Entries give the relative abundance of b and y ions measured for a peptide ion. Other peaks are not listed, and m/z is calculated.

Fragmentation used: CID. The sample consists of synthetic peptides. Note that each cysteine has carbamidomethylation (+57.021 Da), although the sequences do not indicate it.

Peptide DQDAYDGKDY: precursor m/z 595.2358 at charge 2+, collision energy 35
(244.093 40)(b2) (297.108 20)(y2)
(359.120 40)(b3) (430.157 40)(b4)
(447.185 20)(b8++) (482.225 60)(y4)
(504.699 100)(b9++) (708.247 20)(b6)
(760.315 80)(y6) (831.352 40)(y7)
(893.364 40)(b8) (946.379 80)(y8)
(1008.391 40)(b9)

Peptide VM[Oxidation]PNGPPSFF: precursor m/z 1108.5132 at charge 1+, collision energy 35
(594.292 21)(y5) (651.314 9)(y6)
(796.366 2)(b8) (862.409 100)(y8)
(943.434 13)(b9) (1009.445 2)(y9)

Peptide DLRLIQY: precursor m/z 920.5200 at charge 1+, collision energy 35
(385.219 3)(b3) (498.303 2)(b4)
(611.388 2)(b5) (692.409 3)(y5)
(739.446 18)(b6) (805.493 100)(y6)

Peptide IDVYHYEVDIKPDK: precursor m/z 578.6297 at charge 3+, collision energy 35
(229.118 9)(b2) (244.147 2)(y4++)
(262.140 2)(y2) (300.689 14)(y5++)
(328.187 4)(b3) (358.203 4)(y6++)
(359.193 19)(y3) (407.737 12)(y7++)
(460.711 4)(b7++) (472.258 2)(y8++)
(487.287 9)(y4) (491.250 2)(b4)
(510.245 4)(b8++) (553.790 10)(y9++)
(567.759 8)(b9++) (600.372 13)(y5)
(622.320 22)(y10++) (624.301 1)(b10++)
(628.309 5)(b5) (688.348 3)(b11++)
(703.851 46)(y11++) (715.398 14)(y6)
(736.875 3)(b12++) (753.385 100)(y12++)
(791.372 3)(b6) (794.388 38)(b13++)
(810.899 94)(y13++) (814.467 6)(y7)
(920.415 12)(b7) (943.509 3)(y8)
(1019.483 4)(b8) (1106.573 4)(y9)
(1134.510 15)(b9) (1247.594 3)(b10)

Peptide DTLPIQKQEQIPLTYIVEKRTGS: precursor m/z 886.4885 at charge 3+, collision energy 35
(339.182 5)(y6++) (388.717 5)(y7++)
(420.220 5)(y4) (427.219 2)(b4)
(445.259 2)(y8++) (526.790 5)(y9++)
(540.303 1)(b5) (548.315 16)(y5)
(577.314 7)(y10++) (591.312 3)(b10++)
(633.856 2)(y11++) (647.854 3)(b11++)
(668.361 2)(b6) (677.358 12)(y6)
(682.383 27)(y12++) (696.380 1)(b12++)
(738.925 6)(y13++) (752.922 2)(b13++)
(776.426 100)(y7) (796.456 2)(b7)
(802.954 4)(y14++) (803.446 4)(b14++)
(867.475 8)(y15++) (889.510 3)(y8)
(924.515 3)(b8) (931.505 10)(y16++)
(941.520 1)(b16++) (995.552 16)(y17++)
(1052.573 14)(y9) (1053.557 11)(b9)
(1055.575 2)(b18++) (1059.581 7)(y18++)
(1116.123 5)(y19++) (1153.621 10)(y10)
(1164.650 45)(y20++) (1181.616 6)(b10)
(1221.192 1)(y21++) (1266.705 4)(y11)
(1276.708 3)(b22++) (1294.700 15)(b11)
(1363.758 27)(y12)

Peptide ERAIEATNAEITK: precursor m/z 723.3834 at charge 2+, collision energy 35
(248.160 35)(y2) (361.245 20)(y3)
(443.225 5)(b8++) (470.272 25)(b4)
(478.743 20)(b9++) (490.287 10)(y4)
(543.265 15)(b10++) (545.293 10)(y10++)
(561.324 25)(y5) (580.812 10)(y11++)
(599.315 30)(b5) (599.807 30)(b11++)
(650.331 35)(b12++) (658.862 100)(y12++)
(670.352 35)(b6) (675.367 15)(y6)
(771.400 10)(b7) (776.415 10)(y7)
(847.452 40)(y8) (885.442 25)(b8)
(956.480 35)(b9) (976.495 15)(y9)
(1085.522 95)(b10) (1089.579 15)(y10)
(1160.616 15)(y11) (1198.606 85)(b11)
(1299.654 35)(b12)

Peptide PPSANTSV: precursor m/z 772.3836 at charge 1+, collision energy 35
(282.145 16)(b3) (306.166 2)(y3)
(353.182 32)(b4) (467.225 52)(b5)
(491.246 2)(y5) (568.273 50)(b6)
(578.278 4)(y6) (655.305 43)(b7)
(675.331 100)(y7)

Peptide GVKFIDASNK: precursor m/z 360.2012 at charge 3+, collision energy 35
(157.097 14)(b2) (210.116 7)(y4++)
(261.156 3)(y2) (267.630 17)(y5++)
(273.176 4)(b5++) (285.192 1)(b3)
(330.689 24)(b6++) (348.188 29)(y3)
(366.208 4)(b7++) (419.225 25)(y4)
(432.261 3)(b4) (461.753 100)(y8++)
(534.252 21)(y5) (545.345 11)(b5)
(660.372 5)(b6)

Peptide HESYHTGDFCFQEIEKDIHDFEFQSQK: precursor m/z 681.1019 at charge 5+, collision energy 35
(252.442 1)(b6+++) (267.109 3)(b2)
(275.171 1)(y2) (327.635 9)(b5++)
(354.141 1)(b3) (362.203 3)(y3)
(378.159 8)(b6++) (406.670 3)(b7++)
(464.183 12)(b8++) (465.218 1)(y11+++)
(490.262 5)(y4) (507.916 5)(y12+++)
(514.738 2)(y8++) (517.204 3)(b4)
(537.717 5)(b9++) (546.881 9)(b13+++)
(583.267 18)(y9++) (584.575 3)(b14+++)
(588.625 10)(y14+++) (617.733 23)(b10++)
(627.590 2)(b15+++) (631.639 14)(y15+++)
(637.330 22)(y5) (639.809 89)(y10++)
(654.263 8)(b5) (670.288 5)(b16+++)
(674.325 16)(y16+++) (691.267 10)(b11++)
(697.323 11)(y11++) (708.630 100)(b17+++)
(746.325 11)(b18+++) (755.311 11)(b6)
(761.370 15)(y12++) (766.373 18)(y6)
(776.692 5)(y18+++) (792.011 7)(b19+++)
(812.332 12)(b7) (819.818 23)(b13++)
(825.892 17)(y13++) (830.354 7)(b20+++)
(864.057 10)(y20+++) (876.360 6)(b14++)
(882.434 28)(y14++) (883.064 23)(y21+++)
(913.441 18)(y7) (916.746 22)(y22+++)
(922.391 6)(b22+++) (927.359 2)(b8)
(940.881 8)(b15++) (946.955 22)(y15++)
(962.433 2)(y23+++) (1004.928 1)(b16++)
(1010.984 3)(y16++) (1014.100 5)(b24+++)
(1028.468 25)(y8) (1062.442 2)(b17++)
(1084.518 2)(y17++) (1085.797 2)(b26+++)
(1164.534 1)(y18++) (1165.527 2)(y9)

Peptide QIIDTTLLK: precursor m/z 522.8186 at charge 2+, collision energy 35
(242.150 8)(b2) (260.197 8)(y2)
(402.247 75)(y7++) (474.329 25)(y4)
(575.376 33)(y5) (690.403 100)(y6)
(803.487 50)(y7)

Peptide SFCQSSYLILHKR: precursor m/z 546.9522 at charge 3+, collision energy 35
(175.119 1)(y1) (235.108 9)(b2)
(395.138 3)(b3) (440.273 2)(y3)
(471.798 1)(y7++) (515.314 6)(y8++)
(523.197 2)(b4) (553.357 1)(y4)
(558.830 13)(y9++) (622.859 17)(y10++)
(666.441 1)(y5) (702.874 100)(y11++)
(776.409 2)(y12++)